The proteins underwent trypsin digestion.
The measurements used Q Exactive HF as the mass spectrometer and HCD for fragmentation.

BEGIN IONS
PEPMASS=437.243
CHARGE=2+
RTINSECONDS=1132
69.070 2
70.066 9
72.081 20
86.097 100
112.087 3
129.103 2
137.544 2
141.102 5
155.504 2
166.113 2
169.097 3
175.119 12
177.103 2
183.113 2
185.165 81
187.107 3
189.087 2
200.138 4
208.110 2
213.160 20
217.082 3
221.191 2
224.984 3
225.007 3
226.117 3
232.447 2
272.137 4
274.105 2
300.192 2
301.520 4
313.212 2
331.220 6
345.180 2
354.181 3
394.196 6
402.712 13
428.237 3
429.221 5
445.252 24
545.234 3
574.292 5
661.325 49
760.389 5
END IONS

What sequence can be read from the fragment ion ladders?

Precursor m/z 437.243, charge 2+, neutral mass 872.471 Da.

Stepping through the y ions from the C-terminus, beginning from water plus a proton (19.018):
y1 175.119: +156.101 = R
y(n) 445.252: +270.133 = possibly N + R (order not shown)
y(n) 574.292: +129.040 = E
y(n) 661.325: +87.033 = S
y(n) 760.389: +99.064 = V
From the final y ion to the full peptide (MH+): 113.09 = L/I

b ions in order from the N-terminus, measured from a proton (1.007):
b2 213.160: +212.153 = possibly L/I + V (order not shown)
b3 300.192: +87.032 = S

Partial sequence: LVSE<gap 270.133>R. I and L are not distinguished.

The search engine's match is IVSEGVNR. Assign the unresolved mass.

Gap 270.133 -> GVN (270.133)
Its calculated mass is 872.472 Da, and the precursor gives 872.471.

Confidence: secure
Peak assignments:
- immonium V, 72.081
- immonium L/I, 86.097
- immonium R-NH3, 112.087
- internal VS-H2O, 169.097
- y_1, 175.119
- a_2, 185.165
- internal VS, 187.107
- internal SE-CO, 189.087
- b_2, 213.160
- internal SE, 217.082
- y_2-NH3, 272.137
- internal SEG, 274.105
- b_3, 300.192
- parent-H2O++, 428.237
- y_4, 445.252
- y_5, 574.292
- y_6, 661.325
- y_7, 760.389